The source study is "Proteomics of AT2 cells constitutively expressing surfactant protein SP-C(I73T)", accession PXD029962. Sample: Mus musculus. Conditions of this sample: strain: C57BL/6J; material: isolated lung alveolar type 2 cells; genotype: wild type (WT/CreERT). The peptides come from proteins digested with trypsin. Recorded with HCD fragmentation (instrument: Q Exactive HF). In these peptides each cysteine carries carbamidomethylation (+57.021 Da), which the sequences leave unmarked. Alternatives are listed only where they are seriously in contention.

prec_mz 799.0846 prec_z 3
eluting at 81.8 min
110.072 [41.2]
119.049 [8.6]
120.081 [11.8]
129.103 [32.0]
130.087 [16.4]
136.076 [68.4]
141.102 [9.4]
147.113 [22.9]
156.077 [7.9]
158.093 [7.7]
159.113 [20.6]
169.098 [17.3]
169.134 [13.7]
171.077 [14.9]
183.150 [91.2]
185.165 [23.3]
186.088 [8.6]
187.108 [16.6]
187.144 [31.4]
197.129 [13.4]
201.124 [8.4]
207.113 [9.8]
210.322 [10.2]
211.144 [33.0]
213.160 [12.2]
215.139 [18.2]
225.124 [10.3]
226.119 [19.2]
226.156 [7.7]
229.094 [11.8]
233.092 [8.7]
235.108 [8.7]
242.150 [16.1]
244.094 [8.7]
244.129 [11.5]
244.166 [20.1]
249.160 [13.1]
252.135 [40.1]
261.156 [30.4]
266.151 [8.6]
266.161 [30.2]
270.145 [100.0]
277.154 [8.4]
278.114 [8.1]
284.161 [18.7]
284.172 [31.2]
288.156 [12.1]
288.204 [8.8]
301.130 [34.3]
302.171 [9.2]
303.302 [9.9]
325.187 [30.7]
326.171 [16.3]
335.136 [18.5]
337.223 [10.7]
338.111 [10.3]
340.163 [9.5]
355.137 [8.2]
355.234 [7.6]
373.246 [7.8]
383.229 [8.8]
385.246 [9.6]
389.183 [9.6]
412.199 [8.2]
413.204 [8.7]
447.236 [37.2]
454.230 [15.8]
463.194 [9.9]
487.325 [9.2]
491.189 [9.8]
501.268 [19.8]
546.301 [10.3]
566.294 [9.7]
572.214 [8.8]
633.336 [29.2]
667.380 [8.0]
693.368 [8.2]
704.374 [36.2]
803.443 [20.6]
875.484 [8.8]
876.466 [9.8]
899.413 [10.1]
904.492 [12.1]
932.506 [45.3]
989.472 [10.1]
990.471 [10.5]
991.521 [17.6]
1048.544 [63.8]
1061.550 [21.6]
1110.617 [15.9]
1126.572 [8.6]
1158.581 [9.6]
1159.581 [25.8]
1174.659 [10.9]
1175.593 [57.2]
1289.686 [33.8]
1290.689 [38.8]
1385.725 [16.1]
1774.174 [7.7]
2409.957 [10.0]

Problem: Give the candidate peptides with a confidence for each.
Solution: VSTLYANNGSVLQGSTVASVYHK 0.99

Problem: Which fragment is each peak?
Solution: y1 +K at 147.113, y2 +H at 284.172, y3 +Y at 447.236, y4 +V at 546.301, y5 +S at 633.336, y6 +A at 704.374, y7 +V at 803.443, y8 +T at 904.492, y9 +S at 991.521, y10 +G at 1048.544, y12 +LQ at 1289.686, b2 +VS at 187.108, b3 +T at 288.156, y1-H2O at 129.103, y1-NH3 at 130.087, y2-H2O at 266.161, y11-NH3 at 1159.581, b2-H2O at 169.098, b3-H2O at 270.145, b4-H2O at 383.229, b10-H2O at 989.472, a2 at 159.113, int(GSV-H2O) at 226.119, int(GSV) at 244.129, int(STL-H2O) at 284.161, int(STL) at 302.171, int(YANN) at 463.194, immonium H at 110.072, immonium Y at 136.076, b10-H2O M+1 at 990.471, y12 M+1 at 1290.689
Likely interfering peptide: LVPINEGGTTELLNK/2 at m/z 799.45, with b2 at 213.160, y2 at 261.156, y4 at 487.325, y8 at 875.484, y9 at 932.506, y10 at 1061.550, y11 at 1175.593, y13 at 1385.725